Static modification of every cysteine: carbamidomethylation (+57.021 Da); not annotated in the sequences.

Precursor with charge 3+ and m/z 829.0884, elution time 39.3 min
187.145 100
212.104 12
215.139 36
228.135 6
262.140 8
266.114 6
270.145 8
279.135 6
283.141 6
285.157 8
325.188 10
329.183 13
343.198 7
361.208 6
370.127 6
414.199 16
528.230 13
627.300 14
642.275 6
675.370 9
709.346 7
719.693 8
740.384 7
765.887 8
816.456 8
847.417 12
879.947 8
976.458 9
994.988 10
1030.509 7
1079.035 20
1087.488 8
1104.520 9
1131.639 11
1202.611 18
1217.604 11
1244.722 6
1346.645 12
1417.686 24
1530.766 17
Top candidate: TINPATEEVIAEIQEGDKADVDK
Probability: 99%
PTMs: none; Precursor mass error: +8.1 ppm; Explained intensity: 81%; Bonds covered: 15 of 22; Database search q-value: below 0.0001; Precursor neutral mass: 2484.243 Da
Annotation: 262.140 [y2]; 361.208 [y3]; 675.370 [y6]; 847.417 [y8]; 976.458 [y9]; 1104.520 [y10]; 1217.604 [y11]; 1346.645 [y12]; 1417.686 [y13]; 709.346 [y13++]; 1530.766 [y14]; 765.887 [y14++]; 879.947 [y16++]; 994.988 [y18++]; 1030.509 [y19++]; 1079.035 [y20++]; 719.693 [y20+++]; 215.139 [b2]; 329.183 [b3]; 343.198 [y3-H2O]; 1087.488 [y10-NH3]; 187.145 [a2]; 212.104 [int NP]; 228.135 [int IN]; 270.145 [int PAT]; 283.141 [int NPA]; 325.188 [int INP]; 528.230 [int PATEE]; 627.300 [int PATEEV]

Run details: The proteins underwent trypsin digestion. Instrument used: Q Exactive HF.